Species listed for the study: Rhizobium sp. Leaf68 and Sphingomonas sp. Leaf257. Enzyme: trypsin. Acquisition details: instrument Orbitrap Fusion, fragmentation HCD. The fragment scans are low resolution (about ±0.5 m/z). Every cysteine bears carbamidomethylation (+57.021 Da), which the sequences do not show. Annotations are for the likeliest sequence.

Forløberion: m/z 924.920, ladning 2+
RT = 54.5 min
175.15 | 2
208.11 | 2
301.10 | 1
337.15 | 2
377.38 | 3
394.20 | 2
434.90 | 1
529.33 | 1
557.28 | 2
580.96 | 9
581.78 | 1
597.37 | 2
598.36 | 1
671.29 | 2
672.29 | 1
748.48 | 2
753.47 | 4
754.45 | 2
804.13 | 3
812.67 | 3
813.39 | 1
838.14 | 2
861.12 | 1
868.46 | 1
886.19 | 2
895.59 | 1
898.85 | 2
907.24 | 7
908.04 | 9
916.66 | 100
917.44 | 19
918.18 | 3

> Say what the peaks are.
y1 (175.15); y5 (597.37); y6 (753.47); y9^2 (580.96); y13^2 (812.67); b14^2 (838.14); b3-NH3 (337.15); y5+i (598.36); y6+i (754.45)

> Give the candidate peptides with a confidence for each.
{"QPQGYDYEDRGFFAR": 0.99}

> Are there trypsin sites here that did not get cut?
The chain stayed uncut after R10, which makes 1.

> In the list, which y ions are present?
y1, y5, y6, y9 and y13.

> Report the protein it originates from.
DUF2171 domain-containing protein (N4G62_07690, A0ABU5LPN5, Sphingomonas sanguinis), residues 184 to 198; number of other genes with the same peptide: 4.

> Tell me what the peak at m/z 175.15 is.
Ion: y1. m/z: 175.15. Corresponds to the last residue (R), charge 1+.